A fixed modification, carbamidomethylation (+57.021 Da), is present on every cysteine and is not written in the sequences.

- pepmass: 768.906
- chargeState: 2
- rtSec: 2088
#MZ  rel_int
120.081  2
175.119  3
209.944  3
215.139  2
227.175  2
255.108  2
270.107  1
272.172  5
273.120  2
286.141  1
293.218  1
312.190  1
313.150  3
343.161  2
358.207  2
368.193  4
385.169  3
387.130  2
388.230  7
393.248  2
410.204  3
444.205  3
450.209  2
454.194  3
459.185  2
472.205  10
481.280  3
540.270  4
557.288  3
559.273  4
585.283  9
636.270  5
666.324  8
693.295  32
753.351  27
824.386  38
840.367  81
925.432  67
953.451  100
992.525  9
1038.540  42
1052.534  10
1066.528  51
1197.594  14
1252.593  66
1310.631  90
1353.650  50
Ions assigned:
ion	m/z
y1 +R	175.119
y4 +AAA	388.230
y6 +YD	666.324
y7 +S	753.351
y8 +A	824.386
y9 +T	925.432
y14	1310.631
b2 +LL	227.175
b6-H2O	481.280
int(GGGT)	273.120
Top candidate: LLGGGTLTASYDAAAR
Probability: 99%
Next best: none close
Molecular formula: C66H109N19O23
Matched intensity: 31%
Backbone bonds with an ion: 7 of 15
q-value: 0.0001
Taxon: Chlamydomonas reinhardtii

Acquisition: Taxonomy: Chlamydomonas reinhardtii. The sample: material: cells, membrane-enriched pellet; treatment: control (UV-B blocked); time: 16 h; medium: High Salt Medium. The digesting enzyme was trypsin. Measurements were performed with Q Exactive HF as the instrument.